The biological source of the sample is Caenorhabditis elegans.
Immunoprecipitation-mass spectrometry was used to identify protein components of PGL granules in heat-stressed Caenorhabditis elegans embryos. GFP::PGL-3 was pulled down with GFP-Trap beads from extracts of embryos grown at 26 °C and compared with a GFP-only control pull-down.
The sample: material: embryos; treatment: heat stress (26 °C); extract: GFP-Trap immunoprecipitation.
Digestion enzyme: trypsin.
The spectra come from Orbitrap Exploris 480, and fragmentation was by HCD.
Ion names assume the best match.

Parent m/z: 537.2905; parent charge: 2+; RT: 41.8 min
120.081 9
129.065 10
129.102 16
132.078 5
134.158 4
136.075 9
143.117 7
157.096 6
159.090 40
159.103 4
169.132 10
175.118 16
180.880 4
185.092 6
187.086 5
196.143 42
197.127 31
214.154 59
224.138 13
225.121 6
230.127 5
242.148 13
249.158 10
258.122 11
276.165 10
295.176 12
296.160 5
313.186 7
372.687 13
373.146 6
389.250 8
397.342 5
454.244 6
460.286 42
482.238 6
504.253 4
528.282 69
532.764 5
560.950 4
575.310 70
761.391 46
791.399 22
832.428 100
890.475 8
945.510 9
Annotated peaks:
ion	m/z
y1	175.118
y2	276.165
y3	389.250
y4	460.286
y5	575.310
y6	761.391
y7	832.428
y8	945.510
b2	242.148
b3	313.186
y6-NH3++	372.687
b2-H2O	224.138
b2-NH3	225.121
b3-H2O	295.176
b3-NH3	296.160
b4-NH3	482.238
a2	214.154
parent-H2O++	528.282
int(AW-CO)	230.127
int(AW)	258.122
imm(W)	159.090
Candidate: QIAWDALTR
Conf.: very strong, 99%
Modifications: none
Formula: C48H76N14O14
Precursor error: -0.1 ppm
Intensity explained: 70%
Backbone bonds with an ion: 8 of 8
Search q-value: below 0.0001
Protein: Uridine 5'-monophosphate synthase (umps-1, G5EDZ2)
Species: Caenorhabditis elegans
Order not fixed by the main ion series: none